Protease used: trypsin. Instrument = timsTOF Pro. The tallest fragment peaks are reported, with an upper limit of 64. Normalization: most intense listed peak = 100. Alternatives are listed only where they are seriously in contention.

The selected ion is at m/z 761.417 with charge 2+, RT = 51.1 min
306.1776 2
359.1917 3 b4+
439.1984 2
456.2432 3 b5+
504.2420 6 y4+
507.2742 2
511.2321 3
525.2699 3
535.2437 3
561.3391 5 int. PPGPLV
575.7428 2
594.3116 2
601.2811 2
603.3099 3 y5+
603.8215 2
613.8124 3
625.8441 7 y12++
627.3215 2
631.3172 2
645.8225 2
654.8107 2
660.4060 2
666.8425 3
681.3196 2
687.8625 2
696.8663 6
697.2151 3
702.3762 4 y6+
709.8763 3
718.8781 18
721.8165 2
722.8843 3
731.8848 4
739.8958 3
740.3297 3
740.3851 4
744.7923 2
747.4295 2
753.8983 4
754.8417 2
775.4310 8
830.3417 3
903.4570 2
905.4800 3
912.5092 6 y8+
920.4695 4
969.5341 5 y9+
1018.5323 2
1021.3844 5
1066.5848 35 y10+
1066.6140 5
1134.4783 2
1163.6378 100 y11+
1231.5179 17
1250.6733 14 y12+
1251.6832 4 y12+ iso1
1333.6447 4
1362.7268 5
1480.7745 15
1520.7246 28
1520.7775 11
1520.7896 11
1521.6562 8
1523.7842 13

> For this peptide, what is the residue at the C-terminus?
Lysine [K].

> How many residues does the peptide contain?
The peptide has 15 residues.

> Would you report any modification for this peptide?
No, there is none to report.

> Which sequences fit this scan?
GTISPPGPLVVDQNK, very strong

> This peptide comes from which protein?
All-trans-retinol 13,14-reductase (LOC113052883, A0A6P6KLE2, Carassius auratus), residues 32 to 46 (shared; other genes: 1).

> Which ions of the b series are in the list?
b4 and b5.

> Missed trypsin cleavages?
The peptide contains none.

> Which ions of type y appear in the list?
y4, y5, y6, y8, y9, y10, y11 and y12.